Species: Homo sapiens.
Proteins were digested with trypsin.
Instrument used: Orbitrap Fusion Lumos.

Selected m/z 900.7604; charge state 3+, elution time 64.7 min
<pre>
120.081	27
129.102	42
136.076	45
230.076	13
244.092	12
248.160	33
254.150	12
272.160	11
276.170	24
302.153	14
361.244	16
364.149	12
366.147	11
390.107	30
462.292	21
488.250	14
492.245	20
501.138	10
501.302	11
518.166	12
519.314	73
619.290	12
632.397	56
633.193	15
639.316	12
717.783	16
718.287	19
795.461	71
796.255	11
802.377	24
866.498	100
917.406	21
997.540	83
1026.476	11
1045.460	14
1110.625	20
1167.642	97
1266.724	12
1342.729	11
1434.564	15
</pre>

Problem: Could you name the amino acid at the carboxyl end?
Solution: Lysine (K).

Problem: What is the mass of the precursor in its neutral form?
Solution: (m/z − 1.00728) × 3 = 2699.259 Da.

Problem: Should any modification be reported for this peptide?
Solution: Yes, it bears carbamidomethylation on C9.

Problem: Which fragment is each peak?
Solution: 866.50 -> y(8), 1167.64 -> y(11), 997.54 -> y(9), 519.31 -> y(5), 795.46 -> y(7), 632.40 -> y(6), 136.08 -> imm Y, 129.10 -> y(1)-H2O, 248.16 -> y(2), 390.11 -> int. C[+57.0215]ND, 120.08 -> imm F, 802.38 -> b(6), 276.17 -> b(2), 917.41 -> b(7), 462.29 -> y(4), 492.25 -> b(4), 1110.63 -> y(10), 718.29 -> b(11)++ isotope, 361.24 -> y(3), 717.78 -> b(11)++, 1434.56 -> b(11), 302.15 -> int. GLM, 1045.46 -> b(8), 230.08 -> int. ND, 639.32 -> b(5), 254.15 -> int. LGT-H2O, 518.17 -> int. DQC[+57.0215]N, 364.15 -> int. TDF, 1266.72 -> y(12), 244.09 -> int. DQ, 366.15 -> int. MAY, 501.30 -> y(5)-H2O, 272.16 -> int. LGT

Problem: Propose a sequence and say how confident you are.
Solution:
- FKTDFYDQC[+57.0215]NDVGLMAYLGTITK [near certain, 99%]